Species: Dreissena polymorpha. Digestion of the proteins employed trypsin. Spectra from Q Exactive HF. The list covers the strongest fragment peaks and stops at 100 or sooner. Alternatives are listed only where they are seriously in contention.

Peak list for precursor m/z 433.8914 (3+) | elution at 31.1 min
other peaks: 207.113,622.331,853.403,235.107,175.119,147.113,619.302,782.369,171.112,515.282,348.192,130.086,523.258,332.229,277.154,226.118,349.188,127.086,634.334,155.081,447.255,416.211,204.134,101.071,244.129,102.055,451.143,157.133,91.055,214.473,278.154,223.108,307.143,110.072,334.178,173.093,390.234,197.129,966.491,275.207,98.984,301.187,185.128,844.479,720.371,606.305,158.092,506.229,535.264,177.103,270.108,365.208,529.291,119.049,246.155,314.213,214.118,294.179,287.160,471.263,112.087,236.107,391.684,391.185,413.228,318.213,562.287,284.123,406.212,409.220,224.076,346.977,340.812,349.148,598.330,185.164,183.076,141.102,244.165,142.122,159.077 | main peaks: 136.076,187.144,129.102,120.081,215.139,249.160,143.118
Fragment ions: y1+ +K (147.113) | y2+ +G (204.134) | y3+ +K (332.229) | y5+ +DD (562.287) | y6+ +G (619.302) | y7+ +Y (782.369) | y7++ (391.684) | y9+ +IA (966.491) | b2+ +VA (171.112) | b3+ +Y (334.178) | b4+ +I (447.255) | b8+ (853.403) | y1-H2O+ (129.102) | y1-NH3+ (130.086) | b7-H2O+ (720.371) | a2+ (143.118) | internal-AYI (348.192) | internal-YGDD (451.143) | imm Y (136.076)
Rank 1: VAYIAYGDDKGK
Estimated confidence: confident, 99%
Theoretical neutral mass: 1298.6507 Da | Error: +1.3 ppm | Intensity explained: 40% | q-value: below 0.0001 | Order not shown by the fragments: V1-A2